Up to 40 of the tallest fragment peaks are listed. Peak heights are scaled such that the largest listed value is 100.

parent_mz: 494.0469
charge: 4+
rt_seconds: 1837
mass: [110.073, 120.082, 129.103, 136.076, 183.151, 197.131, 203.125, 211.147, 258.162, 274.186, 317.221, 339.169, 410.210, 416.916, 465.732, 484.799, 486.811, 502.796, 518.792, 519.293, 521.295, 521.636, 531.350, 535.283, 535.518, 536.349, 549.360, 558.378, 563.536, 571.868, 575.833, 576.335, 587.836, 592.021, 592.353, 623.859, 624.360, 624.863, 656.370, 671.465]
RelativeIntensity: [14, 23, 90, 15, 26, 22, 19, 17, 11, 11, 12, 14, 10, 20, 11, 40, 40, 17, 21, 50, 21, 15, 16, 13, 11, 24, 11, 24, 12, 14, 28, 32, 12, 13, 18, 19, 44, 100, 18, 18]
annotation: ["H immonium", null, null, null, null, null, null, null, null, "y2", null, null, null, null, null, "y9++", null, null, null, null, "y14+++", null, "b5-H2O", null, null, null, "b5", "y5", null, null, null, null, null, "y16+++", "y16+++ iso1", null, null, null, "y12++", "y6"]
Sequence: AKVIHIDIDPAEIGKVVR, 90%
Modified residues: none
Molecular formula: C89H153N25O25
Precursor mass error: +5.8 ppm
Share of listed intensity explained: 21%
Bonds covered: 8 of 17
Observed mass: 1972.158 Da
Order taken from the database: A1-K2, V3-I4, D7-D9, P10-E12, G14-V16, V17-R18

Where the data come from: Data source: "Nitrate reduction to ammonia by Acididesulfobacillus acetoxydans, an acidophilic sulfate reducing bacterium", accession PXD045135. Source species: Acididesulfobacillus acetoxydans. Acididesulfobacillus acetoxydans, an acidophilic sulfate reducer, was grown with nitrate or sulfate as electron acceptor to find enzymes of dissimilatory nitrate reduction to ammonium. Comparative proteomics of four biological replicates per condition was performed. Sample details: strain: DSM 29876; material: cells; medium: anoxic basal medium with glycerol and yeast extract; time: mid-exponential phase; treatment: sulfate as electron acceptor (20 mM sulfate). The proteins were cleaved with trypsin. Acquisition: HCD on Orbitrap Exploris 480.